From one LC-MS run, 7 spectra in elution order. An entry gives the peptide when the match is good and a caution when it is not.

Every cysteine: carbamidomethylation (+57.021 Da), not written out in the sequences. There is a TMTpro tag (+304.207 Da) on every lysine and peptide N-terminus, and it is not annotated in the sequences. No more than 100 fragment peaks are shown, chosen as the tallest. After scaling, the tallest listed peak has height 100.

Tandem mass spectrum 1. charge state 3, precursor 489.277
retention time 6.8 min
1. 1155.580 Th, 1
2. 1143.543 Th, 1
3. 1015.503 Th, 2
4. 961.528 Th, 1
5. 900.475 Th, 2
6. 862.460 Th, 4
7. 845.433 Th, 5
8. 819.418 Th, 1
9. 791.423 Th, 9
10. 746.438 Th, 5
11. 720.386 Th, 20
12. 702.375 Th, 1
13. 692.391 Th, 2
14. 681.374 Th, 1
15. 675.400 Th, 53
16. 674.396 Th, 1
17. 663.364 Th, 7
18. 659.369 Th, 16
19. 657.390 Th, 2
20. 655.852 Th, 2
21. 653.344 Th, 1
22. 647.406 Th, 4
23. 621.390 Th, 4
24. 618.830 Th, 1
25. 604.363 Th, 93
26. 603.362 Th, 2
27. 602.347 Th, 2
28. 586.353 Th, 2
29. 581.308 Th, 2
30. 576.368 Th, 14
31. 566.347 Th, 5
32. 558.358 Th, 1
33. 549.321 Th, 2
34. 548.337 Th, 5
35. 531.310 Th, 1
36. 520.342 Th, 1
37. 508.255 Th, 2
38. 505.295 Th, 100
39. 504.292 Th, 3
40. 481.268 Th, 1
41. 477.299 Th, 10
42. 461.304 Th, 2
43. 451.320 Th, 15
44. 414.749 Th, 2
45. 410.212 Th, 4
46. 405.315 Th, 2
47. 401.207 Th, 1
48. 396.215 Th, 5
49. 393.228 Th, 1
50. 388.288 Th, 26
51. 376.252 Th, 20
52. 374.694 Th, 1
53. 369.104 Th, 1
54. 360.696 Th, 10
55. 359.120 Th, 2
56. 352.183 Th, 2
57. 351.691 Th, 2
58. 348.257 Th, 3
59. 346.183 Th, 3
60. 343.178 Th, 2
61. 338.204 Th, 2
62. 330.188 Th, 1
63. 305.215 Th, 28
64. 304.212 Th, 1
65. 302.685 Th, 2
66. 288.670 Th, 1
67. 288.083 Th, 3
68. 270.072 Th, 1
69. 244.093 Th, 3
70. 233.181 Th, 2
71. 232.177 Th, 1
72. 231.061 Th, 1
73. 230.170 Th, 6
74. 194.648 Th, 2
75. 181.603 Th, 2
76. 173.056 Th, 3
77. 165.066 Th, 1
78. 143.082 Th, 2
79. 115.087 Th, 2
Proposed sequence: AVEAAQAAFQR [50%]; alternatively AEVAAQAAFQR [15%]; alternatively something unlisted [35%]
These differ by one swap of neighbours.
Identified fragments for the first candidate:
- 115.087: internal AA-CO
- 143.082: internal AA
- 305.215: whole tag
- 348.257: a1
- 352.183: y6-NH3++
- 360.696: y6++
- 376.252: b1
- 396.215: y7++
- 576.368: a3
- 586.353: b3-H2O
- 604.363: b3
- 647.406: a4
- 657.390: b4-H2O
- 675.400: b4
- 720.386: y6
- 746.438: b5
- 791.423: y7
- 845.433: y8-NH3
- 862.460: y8

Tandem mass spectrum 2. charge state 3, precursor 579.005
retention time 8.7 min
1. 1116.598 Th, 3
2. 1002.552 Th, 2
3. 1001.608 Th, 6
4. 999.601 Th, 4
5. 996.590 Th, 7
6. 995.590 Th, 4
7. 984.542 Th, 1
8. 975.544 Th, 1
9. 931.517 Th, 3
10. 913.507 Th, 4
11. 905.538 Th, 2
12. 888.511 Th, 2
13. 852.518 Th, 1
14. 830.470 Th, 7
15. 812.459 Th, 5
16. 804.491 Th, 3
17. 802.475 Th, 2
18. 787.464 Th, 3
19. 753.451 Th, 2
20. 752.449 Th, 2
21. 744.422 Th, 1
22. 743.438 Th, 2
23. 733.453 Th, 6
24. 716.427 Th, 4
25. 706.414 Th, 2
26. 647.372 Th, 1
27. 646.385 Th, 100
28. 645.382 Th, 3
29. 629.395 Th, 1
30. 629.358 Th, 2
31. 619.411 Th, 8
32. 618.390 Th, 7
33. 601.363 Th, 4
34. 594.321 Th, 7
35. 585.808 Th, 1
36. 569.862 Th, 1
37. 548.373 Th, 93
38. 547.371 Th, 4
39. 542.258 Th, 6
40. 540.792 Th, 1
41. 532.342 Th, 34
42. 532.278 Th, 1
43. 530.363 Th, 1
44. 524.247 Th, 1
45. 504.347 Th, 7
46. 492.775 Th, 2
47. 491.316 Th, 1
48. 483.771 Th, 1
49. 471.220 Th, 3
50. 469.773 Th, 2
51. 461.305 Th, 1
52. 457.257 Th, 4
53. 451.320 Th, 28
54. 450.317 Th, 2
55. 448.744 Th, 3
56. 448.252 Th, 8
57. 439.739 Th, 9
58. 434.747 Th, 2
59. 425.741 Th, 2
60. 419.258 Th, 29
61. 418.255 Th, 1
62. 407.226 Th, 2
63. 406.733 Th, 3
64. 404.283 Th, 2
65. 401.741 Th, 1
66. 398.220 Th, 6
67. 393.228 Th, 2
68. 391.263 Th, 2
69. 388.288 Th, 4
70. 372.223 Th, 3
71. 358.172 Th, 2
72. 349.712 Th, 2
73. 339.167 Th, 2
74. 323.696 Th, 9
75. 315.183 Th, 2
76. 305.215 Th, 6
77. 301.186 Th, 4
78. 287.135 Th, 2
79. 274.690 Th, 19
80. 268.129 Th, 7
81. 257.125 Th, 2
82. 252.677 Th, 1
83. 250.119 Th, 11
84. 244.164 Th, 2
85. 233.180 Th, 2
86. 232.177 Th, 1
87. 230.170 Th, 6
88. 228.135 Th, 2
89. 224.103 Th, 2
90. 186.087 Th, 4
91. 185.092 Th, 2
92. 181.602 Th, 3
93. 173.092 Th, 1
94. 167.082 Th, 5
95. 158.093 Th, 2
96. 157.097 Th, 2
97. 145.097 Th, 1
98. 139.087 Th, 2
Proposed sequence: NINPSTANAPK [99%]
Identified fragments:
- 145.097: internal TA-CO
- 157.097: internal PS-CO
- 158.093: internal AN-CO
- 167.082: internal PS-H2O
- 173.092: internal TA
- 185.092: internal PS
- 186.087: internal AN
- 228.135: internal IN
- 257.125: internal ANA
- 274.690: y2++
- 287.135: internal TAN
- 305.215: whole tag
- 358.172: internal TANA
- 391.263: a1
- 419.258: b1
- 451.320: y1
- 471.220: internal PSTAN
- 504.347: a2
- 530.363: y2-H2O
- 532.342: b2
- 542.258: internal PSTANA
- 548.373: y2
- 618.390: a3
- 619.411: y3
- 629.358: b3-NH3
- 646.385: b3
- 716.427: y4-NH3
- 733.453: y4
- 743.438: b4
- 787.464: y5-NH3
- 802.475: a5
- 804.491: y5
- 812.459: b5-H2O
- 830.470: b5
- 888.511: y6-NH3
- 905.538: y6
- 913.507: b6-H2O
- 931.517: b6
- 975.544: y7-NH3
- 984.542: b7-H2O
- 1002.552: b7
- 1116.598: b8

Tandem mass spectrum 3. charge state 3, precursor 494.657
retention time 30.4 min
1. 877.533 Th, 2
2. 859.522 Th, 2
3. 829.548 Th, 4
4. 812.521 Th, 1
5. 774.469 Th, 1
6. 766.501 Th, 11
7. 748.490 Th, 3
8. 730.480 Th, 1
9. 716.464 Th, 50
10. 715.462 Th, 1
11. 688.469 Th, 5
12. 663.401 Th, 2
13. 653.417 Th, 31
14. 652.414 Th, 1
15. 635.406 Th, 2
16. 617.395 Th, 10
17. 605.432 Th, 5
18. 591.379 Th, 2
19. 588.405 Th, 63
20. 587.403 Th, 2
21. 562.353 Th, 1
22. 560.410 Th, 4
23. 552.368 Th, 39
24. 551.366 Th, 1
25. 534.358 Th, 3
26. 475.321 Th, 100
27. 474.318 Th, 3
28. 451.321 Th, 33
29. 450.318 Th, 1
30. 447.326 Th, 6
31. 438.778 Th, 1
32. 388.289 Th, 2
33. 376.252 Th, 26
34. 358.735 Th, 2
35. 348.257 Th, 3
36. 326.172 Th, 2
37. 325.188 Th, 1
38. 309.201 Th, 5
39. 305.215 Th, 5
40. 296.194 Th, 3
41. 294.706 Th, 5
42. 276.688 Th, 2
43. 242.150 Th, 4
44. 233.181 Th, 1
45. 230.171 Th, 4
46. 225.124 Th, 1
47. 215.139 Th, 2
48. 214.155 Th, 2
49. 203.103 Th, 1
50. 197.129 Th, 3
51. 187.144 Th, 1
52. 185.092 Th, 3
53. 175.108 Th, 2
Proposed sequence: AVIQLTTK [99%]
Identified fragments:
- 175.108: internal TT-CO
- 185.092: internal TT-H2O
- 187.144: internal LT-CO
- 197.129: internal LT-H2O
- 203.103: internal TT
- 214.155: internal IQ-CO
- 215.139: internal LT
- 242.150: internal IQ
- 276.688: y2++
- 305.215: whole tag
- 348.257: a1
- 376.252: b1
- 438.778: y5-H2O++
- 447.326: a2
- 451.321: y1
- 475.321: b2
- 534.358: y2-H2O
- 552.368: y2
- 560.410: a3
- 588.405: b3
- 635.406: y3-H2O
- 653.417: y3
- 688.469: a4
- 716.464: b4
- 748.490: y4-H2O
- 766.501: y4
- 812.521: b5-NH3
- 829.548: b5
- 877.533: y5-NH3

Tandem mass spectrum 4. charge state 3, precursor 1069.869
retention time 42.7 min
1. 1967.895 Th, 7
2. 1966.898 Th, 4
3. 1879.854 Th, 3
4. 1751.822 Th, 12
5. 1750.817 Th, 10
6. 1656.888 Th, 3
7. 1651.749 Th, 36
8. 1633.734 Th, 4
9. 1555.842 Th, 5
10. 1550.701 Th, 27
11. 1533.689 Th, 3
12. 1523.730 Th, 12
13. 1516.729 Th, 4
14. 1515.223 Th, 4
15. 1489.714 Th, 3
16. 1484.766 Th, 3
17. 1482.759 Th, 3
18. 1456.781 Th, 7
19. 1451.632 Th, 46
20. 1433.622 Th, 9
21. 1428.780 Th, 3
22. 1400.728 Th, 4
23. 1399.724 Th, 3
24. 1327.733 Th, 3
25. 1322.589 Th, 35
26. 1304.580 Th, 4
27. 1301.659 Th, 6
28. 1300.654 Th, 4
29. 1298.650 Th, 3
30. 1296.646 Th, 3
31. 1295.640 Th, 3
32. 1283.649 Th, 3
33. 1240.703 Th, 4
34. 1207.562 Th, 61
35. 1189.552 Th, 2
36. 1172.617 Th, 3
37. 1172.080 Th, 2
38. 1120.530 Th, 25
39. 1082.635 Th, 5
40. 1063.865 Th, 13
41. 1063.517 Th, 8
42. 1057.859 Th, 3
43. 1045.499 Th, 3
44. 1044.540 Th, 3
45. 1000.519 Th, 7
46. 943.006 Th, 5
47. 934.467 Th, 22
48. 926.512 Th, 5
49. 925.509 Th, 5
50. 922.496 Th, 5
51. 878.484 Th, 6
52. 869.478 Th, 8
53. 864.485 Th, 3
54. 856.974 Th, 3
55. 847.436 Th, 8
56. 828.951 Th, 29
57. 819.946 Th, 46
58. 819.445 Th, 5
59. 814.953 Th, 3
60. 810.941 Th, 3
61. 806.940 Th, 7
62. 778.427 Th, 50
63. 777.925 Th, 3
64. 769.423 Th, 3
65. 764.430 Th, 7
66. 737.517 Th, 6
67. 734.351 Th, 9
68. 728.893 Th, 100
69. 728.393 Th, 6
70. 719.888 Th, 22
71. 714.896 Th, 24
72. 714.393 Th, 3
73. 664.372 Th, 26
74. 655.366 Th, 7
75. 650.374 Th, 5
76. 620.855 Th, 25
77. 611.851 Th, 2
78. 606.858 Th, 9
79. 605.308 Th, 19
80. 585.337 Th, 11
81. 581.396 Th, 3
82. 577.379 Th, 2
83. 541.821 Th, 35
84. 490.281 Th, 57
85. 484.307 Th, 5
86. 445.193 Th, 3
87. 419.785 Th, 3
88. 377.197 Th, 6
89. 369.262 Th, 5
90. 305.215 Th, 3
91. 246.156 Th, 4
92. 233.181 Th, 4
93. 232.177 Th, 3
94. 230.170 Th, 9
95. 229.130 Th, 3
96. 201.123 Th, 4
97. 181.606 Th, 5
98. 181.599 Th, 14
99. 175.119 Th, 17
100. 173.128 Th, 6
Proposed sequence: KTEDSASEVTVEDSGESLEDLMAR selected as M+1 [90%]
Identified fragments:
- 173.128: internal VT-CO
- 175.119: y1
- 201.123: internal VT
- 229.130: y2-NH3
- 246.156: y2
- 305.215: whole tag
- 369.262: b1++
- 377.197: y3
- 419.785: b2++
- 445.193: internal TVED
- 484.307: b3++
- 490.281: y4
- 541.821: b4++
- 585.337: b5++
- 605.308: y5
- 611.851: b6-H2O++
- 620.855: b6++
- 655.366: b7-H2O++
- 664.372: b7++
- 719.888: b8-H2O++
- 728.893: b8++
- 734.351: y6
- 737.517: b1
- 769.423: b9-H2O++
- 778.427: b9++
- 819.946: b10-H2O++
- 828.951: b10++
- 847.436: y7
- 869.478: b11-H2O++
- 878.484: b11++
- 934.467: y8
- 943.006: b12++
- 1000.519: b13++
- 1045.499: y9-H2O
- 1063.517: y9
- 1063.865: precursor-NH3+++
- 1082.635: b4
- 1120.530: y10
- 1172.080: b17-NH3++
- 1189.552: y11-H2O
- 1207.562: y11
- 1240.703: b6
- 1301.659: b19++
- 1304.580: y12-H2O
- 1322.589: y12
- 1327.733: b7
- 1428.780: a8
- 1433.622: y13-H2O
- 1451.632: y13
- 1456.781: b8
- 1516.729: b23++
- 1550.701: y14
- 1555.842: b9
- 1633.734: y15-H2O
- 1651.749: y15
- 1656.888: b10
- 1750.817: y16
- 1751.822: y16 M+1
- 1879.854: y17
- 1966.898: y18
- 1967.895: y18 M+1

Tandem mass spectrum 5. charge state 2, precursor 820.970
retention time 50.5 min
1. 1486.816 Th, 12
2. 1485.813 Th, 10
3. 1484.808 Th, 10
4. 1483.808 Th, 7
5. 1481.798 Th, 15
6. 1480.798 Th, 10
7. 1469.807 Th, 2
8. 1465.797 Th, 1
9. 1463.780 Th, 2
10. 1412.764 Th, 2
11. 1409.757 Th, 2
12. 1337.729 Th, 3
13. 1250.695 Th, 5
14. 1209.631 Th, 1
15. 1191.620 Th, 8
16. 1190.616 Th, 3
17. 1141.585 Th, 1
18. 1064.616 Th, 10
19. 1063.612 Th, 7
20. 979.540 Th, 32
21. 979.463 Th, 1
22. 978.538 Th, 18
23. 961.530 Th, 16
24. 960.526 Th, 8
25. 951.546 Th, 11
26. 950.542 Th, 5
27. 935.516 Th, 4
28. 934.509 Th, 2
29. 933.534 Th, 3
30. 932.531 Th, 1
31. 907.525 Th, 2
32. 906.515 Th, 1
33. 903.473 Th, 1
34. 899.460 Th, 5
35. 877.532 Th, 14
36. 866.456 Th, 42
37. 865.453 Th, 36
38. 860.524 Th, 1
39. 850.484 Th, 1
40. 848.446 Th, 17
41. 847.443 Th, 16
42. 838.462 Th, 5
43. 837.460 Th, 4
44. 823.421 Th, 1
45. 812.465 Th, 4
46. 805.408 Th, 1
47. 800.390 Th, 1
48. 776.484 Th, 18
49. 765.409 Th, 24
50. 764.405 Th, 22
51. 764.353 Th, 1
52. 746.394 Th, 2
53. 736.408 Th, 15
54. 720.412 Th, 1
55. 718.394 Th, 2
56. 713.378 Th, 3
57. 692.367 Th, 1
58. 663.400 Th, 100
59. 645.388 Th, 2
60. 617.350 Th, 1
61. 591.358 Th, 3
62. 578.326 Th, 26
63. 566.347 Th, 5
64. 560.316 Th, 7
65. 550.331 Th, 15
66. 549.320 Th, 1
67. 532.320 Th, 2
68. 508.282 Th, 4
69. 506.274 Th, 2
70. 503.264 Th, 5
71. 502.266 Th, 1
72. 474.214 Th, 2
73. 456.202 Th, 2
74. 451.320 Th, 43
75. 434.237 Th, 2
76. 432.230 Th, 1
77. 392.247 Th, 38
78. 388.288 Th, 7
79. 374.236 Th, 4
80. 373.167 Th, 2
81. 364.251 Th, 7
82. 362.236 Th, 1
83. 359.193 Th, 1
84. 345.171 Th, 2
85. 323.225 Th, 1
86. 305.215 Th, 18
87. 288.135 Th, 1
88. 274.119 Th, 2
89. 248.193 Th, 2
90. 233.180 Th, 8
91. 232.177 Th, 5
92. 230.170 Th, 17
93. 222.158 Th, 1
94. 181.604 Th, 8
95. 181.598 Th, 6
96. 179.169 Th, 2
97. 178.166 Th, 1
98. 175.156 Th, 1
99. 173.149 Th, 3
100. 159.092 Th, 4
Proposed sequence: SWWTLPDK [99%]
Identified fragments:
- 159.092: imm W
- 288.135: internal WT
- 305.215: whole tag
- 345.171: internal WW-CO
- 364.251: a1
- 373.167: internal WW
- 392.247: b1
- 451.320: y1
- 456.202: internal WWT-H2O
- 474.214: internal WWT
- 549.320: y2-NH3
- 550.331: a2
- 560.316: b2-H2O
- 566.347: y2
- 578.326: b2
- 645.388: y3-H2O
- 663.400: y3
- 736.408: a3
- 746.394: b3-H2O
- 764.405: b3
- 776.484: y4
- 837.460: a4
- 847.443: b4-H2O
- 848.446: b4-H2O M+1
- 865.453: b4
- 877.532: y5
- 950.542: a5
- 960.526: b5-H2O
- 978.538: b5
- 1063.612: y6
- 1190.616: b7

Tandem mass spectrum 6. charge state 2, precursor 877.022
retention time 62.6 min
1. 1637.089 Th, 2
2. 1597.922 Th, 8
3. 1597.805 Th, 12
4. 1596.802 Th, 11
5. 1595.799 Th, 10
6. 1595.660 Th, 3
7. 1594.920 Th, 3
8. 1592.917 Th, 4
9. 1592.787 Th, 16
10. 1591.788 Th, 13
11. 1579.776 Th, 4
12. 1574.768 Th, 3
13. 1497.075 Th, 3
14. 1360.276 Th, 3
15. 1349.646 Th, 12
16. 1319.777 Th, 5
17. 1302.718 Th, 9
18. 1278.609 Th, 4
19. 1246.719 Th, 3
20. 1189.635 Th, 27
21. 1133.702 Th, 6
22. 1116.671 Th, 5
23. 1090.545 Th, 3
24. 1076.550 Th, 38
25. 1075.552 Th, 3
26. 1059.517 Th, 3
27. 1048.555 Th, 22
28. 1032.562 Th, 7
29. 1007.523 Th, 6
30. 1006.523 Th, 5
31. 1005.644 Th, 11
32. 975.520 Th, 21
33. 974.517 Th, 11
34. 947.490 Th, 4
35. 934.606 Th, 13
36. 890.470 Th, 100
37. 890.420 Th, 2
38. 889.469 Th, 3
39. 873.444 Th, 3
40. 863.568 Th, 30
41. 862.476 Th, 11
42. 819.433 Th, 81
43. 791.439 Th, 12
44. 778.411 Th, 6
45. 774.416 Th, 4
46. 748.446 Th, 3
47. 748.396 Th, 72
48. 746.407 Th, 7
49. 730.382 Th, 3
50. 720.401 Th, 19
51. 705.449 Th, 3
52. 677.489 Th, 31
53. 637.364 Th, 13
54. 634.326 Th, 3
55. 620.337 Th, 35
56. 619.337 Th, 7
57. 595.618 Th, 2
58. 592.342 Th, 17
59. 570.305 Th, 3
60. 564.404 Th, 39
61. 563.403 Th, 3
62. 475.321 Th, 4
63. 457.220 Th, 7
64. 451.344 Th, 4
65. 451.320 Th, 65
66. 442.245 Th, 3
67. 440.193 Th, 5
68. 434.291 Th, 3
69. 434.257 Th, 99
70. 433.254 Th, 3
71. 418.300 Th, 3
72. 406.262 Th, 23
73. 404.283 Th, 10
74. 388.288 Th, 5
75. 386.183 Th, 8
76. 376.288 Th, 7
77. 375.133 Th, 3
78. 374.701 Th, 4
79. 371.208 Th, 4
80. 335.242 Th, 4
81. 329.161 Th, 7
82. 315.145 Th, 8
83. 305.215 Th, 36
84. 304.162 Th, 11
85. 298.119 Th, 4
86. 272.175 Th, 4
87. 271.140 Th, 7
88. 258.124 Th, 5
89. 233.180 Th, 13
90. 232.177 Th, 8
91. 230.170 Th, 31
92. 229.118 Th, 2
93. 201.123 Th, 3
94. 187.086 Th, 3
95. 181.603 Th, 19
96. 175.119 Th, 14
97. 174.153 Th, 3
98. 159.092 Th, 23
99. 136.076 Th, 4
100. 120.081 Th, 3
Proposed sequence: EWQAAWLLK [99%]
Identified fragments:
- 159.092: imm W
- 258.124: internal AW
- 271.140: internal QAA
- 305.215: whole tag
- 315.145: internal WQ
- 329.161: internal AAW
- 371.208: internal AWL
- 386.183: internal WQA
- 406.262: a1
- 434.257: b1
- 434.291: y1-NH3
- 442.245: internal AAWL
- 451.320: y1
- 457.220: internal WQAA
- 564.404: y2
- 592.342: a2
- 620.337: b2
- 677.489: y3
- 720.401: a3
- 730.382: b3-H2O
- 748.396: b3
- 791.439: a4
- 819.433: b4
- 862.476: a5
- 863.568: y4
- 873.444: b5-NH3
- 890.470: b5
- 934.606: y5
- 1005.644: y6
- 1048.555: a6
- 1059.517: b6-NH3
- 1076.550: b6
- 1116.671: y7-NH3
- 1133.702: y7
- 1189.635: b7
- 1302.718: b8
- 1319.777: y8

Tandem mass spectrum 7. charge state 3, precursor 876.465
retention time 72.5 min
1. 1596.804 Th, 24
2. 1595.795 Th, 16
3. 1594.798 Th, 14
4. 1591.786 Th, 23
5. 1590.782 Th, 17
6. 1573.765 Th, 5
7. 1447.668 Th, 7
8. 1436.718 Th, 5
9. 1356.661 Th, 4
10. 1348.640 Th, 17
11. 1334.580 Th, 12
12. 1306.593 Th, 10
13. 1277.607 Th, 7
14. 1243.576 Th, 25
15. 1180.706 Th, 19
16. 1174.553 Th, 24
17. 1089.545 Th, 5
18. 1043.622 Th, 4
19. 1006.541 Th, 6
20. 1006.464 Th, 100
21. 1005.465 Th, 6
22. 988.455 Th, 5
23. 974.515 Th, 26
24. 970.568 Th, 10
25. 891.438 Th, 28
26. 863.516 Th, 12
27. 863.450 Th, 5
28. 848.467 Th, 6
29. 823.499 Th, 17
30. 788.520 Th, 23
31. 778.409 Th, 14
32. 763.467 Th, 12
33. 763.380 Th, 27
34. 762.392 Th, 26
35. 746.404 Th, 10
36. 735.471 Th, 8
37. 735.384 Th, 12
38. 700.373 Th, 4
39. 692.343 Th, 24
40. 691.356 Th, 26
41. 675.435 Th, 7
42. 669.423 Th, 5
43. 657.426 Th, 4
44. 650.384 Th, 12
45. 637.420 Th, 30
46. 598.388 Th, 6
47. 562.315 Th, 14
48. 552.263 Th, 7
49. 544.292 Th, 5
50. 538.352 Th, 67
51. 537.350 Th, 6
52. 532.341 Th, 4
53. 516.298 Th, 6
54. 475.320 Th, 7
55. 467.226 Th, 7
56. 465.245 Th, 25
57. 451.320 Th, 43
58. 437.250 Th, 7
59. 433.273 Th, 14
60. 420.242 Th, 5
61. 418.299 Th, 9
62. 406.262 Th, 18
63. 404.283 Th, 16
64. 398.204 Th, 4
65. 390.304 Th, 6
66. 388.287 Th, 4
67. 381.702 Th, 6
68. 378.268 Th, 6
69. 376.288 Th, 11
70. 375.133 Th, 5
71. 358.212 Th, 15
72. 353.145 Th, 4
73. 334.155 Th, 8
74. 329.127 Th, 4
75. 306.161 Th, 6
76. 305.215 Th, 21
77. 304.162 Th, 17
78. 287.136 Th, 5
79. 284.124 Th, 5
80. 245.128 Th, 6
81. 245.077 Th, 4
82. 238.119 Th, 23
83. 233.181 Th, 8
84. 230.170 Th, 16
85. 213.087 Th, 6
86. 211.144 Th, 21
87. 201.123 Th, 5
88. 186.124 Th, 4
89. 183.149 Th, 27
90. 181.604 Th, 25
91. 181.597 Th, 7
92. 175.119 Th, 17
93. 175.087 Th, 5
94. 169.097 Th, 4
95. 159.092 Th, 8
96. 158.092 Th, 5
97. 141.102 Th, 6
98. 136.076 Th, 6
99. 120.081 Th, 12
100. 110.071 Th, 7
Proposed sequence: QEEAEDPACIPIFWVSK [99%]
Identified fragments:
- 120.081: imm F
- 159.092: imm W
- 284.124: internal DPA
- 305.215: whole tag
- 329.127: internal PAC
- 358.212: internal PIF
- 433.273: b1
- 451.320: y1
- 538.352: y2
- 544.292: internal PIFW
- 562.315: b2
- 637.420: y3
- 691.356: b3
- 762.392: b4
- 823.499: y4
- 891.438: b5
- 970.568: y5
- 988.455: b6-H2O
- 1006.464: b6
- 1089.545: y16-NH3++
- 1174.553: b8
- 1180.706: y7
- 1306.593: a9
- 1334.580: b9
- 1447.668: b10

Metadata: The analysed material came from Mus musculus. Sample conditions: multiplex: pooled TMTpro-16plex channels of mixed experimental conditions. Proteins were proteolysed with trypsin. Mass spectrometer: Orbitrap Eclipse. Fragmentation method: HCD.